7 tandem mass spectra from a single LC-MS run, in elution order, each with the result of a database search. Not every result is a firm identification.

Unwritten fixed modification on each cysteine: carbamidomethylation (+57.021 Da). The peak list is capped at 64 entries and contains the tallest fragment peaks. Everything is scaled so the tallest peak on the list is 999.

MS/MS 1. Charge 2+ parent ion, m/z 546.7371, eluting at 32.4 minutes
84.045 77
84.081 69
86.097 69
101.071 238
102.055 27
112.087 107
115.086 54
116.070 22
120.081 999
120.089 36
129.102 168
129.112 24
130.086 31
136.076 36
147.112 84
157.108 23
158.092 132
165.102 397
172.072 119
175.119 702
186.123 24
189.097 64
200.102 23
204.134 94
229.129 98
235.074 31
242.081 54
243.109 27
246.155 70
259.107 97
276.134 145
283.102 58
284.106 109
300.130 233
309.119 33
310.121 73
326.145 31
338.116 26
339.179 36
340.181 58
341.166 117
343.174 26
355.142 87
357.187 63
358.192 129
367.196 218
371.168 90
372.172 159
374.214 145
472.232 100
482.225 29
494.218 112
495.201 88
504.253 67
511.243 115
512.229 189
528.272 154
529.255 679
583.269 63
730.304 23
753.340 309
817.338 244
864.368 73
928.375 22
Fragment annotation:
147.11 y(1) +K
204.13 y(2) +G
367.20 y(3) +Y
482.23 y(4) +D
583.27 y(5) +T
730.30 y(6) +M[+15.9949]
817.34 y(7) +S
276.13 b(2) +FQ
129.10 y(1)-H2O
130.09 y(1)-NH3
186.12 y(2)-H2O
753.34 y(7)-CH4SO
928.38 y(8)-NH3
259.11 b(2)-NH3
84.05 imm(Q-NH3)
84.08 imm(K-NH3)
101.07 imm(Q)
120.08 imm(F)
136.08 imm(Y)
Suggested sequence: FQSM[+15.9949]TDYGK (confident, 99%)
Monoisotopic mass: 1091.4594 Da
Intensity explained: 37%
Residues the ladder does not order: F1-Q2

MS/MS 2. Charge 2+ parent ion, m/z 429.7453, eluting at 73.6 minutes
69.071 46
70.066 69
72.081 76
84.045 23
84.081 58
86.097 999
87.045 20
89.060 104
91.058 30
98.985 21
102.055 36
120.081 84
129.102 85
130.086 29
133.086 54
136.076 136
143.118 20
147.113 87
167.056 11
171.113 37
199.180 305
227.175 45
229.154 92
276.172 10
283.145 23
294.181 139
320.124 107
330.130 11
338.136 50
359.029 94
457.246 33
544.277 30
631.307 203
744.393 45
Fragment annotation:
147.11 y(1) +K
294.18 y(2) +F
457.25 y(3) +Y
544.28 y(4) +S
631.31 y(5) +S
744.39 y(6) +I
227.18 b(2) +II
129.10 y(1)-H2O
130.09 y(1)-NH3
276.17 y(2)-H2O
199.18 a(2)
320.12 internal-SSY-H2O
338.14 internal-SSY
84.08 imm(K-NH3)
86.10 imm(L/I)
120.08 imm(F)
136.08 imm(Y)
Suggested sequence: IISSYFK with an M+1 precursor (confident, 99%)
Monoisotopic mass: 856.4695 Da
Intensity explained: 76%
Residues the ladder does not order: none

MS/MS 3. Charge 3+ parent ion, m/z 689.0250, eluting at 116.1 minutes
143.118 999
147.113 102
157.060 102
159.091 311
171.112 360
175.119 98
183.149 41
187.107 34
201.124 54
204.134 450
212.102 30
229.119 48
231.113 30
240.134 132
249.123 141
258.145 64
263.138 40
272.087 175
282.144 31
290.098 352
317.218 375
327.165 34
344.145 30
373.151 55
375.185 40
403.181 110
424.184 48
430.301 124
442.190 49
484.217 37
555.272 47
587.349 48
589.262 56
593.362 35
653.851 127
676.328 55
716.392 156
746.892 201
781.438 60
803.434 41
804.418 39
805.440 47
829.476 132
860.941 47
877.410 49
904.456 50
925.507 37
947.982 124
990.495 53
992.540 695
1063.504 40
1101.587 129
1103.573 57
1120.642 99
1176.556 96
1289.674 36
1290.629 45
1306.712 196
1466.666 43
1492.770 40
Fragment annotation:
147.11 y(1) +K
204.13 y(2) +G
317.22 y(3) +I
430.30 y(4) +I
593.36 y(5) +Y
781.44 y(7) +TS
992.54 y(9) +PN
1120.64 y(10) +K
1306.71 y(12) +GE
653.85 y(12)++
1492.77 y(13) +W
746.89 y(13)++
803.43 y(14)++ +L
860.94 y(15)++ +D
904.46 y(16)++ +S
947.98 y(17)++ +S
171.11 b(2) +GL
258.15 b(3) +S
187.11 y(2)-NH3
1289.67 y(12)-NH3
240.13 b(3)-H2O
327.17 b(4)-H2O
442.19 b(5)-H2O
555.27 b(6)-H2O
143.12 a(2)
201.12 internal-LS
212.10 internal-PN
229.12 internal-DL
272.09 internal-SSD-H2O
290.10 internal-SSD
373.15 internal-WGE
403.18 internal-LSSD
676.33 internal-PNTSYI
159.09 imm(W)
Suggested sequence: GLSSDLWGEKPNTSYIIGK (confident, 99%)
Monoisotopic mass: 2064.0528 Da
Intensity explained: 77%
Residues the ladder does not order: G1-L2, G8-E9, P11-N12, T13-S14

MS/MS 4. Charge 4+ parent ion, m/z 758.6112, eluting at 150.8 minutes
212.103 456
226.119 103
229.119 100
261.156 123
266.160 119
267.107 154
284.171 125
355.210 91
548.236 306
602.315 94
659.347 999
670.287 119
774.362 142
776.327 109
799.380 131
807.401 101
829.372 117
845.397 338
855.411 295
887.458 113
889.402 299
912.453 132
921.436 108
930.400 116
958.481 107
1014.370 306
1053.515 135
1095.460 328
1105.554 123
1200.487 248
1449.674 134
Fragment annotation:
261.16 y(2) +NK
799.38 y(6)
912.45 y(7) +I
855.41 y(14)++
267.11 b(2) +EH
1095.46 b(9)
548.24 b(9)++
Suggested sequence: EHPHFNFADLIPNIDDDKINYNFNK with an M+1 precursor (tentative, 50%) or EHPHFNFADLIPN[+0.9840]IDDDKINYNFNK (doubtful, 20%) or EHPHFN[+0.9840]FADLIPNIDDDKINYNFNK (doubtful, 15%)

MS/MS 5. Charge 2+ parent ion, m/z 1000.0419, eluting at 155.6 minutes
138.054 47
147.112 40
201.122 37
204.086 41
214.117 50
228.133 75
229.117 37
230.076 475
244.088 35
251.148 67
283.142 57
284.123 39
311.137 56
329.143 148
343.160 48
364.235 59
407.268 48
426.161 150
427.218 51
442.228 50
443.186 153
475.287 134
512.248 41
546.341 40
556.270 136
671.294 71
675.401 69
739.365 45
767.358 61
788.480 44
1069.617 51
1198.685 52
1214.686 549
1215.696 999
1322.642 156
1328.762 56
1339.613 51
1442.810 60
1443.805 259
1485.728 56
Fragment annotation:
147.11 y(1) +K
475.29 y(4) +TNI
675.40 y(6) +SI
788.48 y(7) +L
1214.69 y(11)
1442.81 y(13) +DI
230.08 b(2) +DN
329.14 b(3) +V
443.19 b(4) +N
556.27 b(5) +I
671.29 b(6) +D
311.14 b(3)-H2O
426.16 b(4)-NH3
767.36 b(7)-NH3
201.12 internal-SL
214.12 internal-NV
228.13 internal-NI
229.12 internal-ID
343.16 internal-NID
427.22 internal-PSLE
442.23 internal-VNID
1215.70 y(11) isotope
1443.81 y(13) isotope
Suggested sequence: DNVNIDIPSLELSITNIK with an M+1 precursor (confident, 99%)
Monoisotopic mass: 1997.0681 Da
Intensity explained: 80%
Residues the ladder does not order: D1-N2, P8-E11, S13-I14, T15-I17

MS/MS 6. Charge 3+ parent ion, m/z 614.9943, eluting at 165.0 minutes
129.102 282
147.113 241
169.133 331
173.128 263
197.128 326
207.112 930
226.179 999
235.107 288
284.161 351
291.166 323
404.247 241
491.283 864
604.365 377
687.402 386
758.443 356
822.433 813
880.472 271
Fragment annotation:
147.11 y(1) +K
291.17 y(3) +GS
404.25 y(4) +L
491.28 y(5) +S
604.37 y(6) +L
822.43 y(8) +AM[+15.9949]
235.11 b(2) +FS
129.10 y(1)-H2O
687.40 y(7)-CH4SO
758.44 y(8)-CH4SO
207.11 a(2)
169.13 internal-PV-CO
197.13 internal-PV
284.16 internal-SPV
Suggested sequence: FSPVSIATAFAM[+15.9949]LSLGSK (fairly confident, 90%)
Monoisotopic mass: 1841.9597 Da
Intensity explained: 80%
Residues the ladder does not order: F1-S2, P3-F10, A11-M12, G16-S17

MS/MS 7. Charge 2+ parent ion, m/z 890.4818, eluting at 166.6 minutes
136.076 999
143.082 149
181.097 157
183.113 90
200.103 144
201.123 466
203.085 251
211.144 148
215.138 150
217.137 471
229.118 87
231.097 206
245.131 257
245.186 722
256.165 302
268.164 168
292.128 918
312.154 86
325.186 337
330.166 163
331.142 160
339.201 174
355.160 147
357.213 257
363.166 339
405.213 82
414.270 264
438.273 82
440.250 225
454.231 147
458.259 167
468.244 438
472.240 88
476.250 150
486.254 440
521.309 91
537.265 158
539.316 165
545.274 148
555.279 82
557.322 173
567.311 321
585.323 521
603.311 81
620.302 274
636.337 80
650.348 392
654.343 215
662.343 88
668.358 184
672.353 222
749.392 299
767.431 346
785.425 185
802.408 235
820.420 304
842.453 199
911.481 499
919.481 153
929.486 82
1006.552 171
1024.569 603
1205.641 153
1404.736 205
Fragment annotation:
245.19 y(2) +IL
143.08 b(2) +AA
256.17 b(3) +L
357.21 b(4) +T
486.25 b(5) +E
585.32 b(6) +V
672.35 b(7) +S
842.45 b(9) +LG
929.49 b(10) +S
1205.64 b(12) +IY
1404.74 b(14) +QA
339.20 b(4)-H2O
468.24 b(5)-H2O
567.31 b(6)-H2O
654.34 b(7)-H2O
767.43 b(8)-H2O
911.48 b(10)-H2O
1024.57 b(11)-H2O
458.26 a(5)
183.11 internal-SL-H2O
200.10 internal-QA
201.12 internal-SL
203.09 internal-AM
215.14 internal-LT
217.14 internal-MI-CO
229.12 internal-EV
231.10 internal-TE
245.13 internal-MI
292.13 internal-YQ
312.15 internal-TEV-H2O
330.17 internal-TEV
331.14 internal-QAM
363.17 internal-YQA
405.21 internal-IYQ
476.25 internal-IYQA
136.08 imm(Y)
Suggested sequence: AALTEVSLGSIYQAMIL (confident, 99%)
Monoisotopic mass: 1778.9488 Da
Intensity explained: 69%
Residues the ladder does not order: L8-G9, I11-Y12, Q13-A14

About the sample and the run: Proteins were subjected to digestion with trypsin. Which instrument? Q Exactive Plus.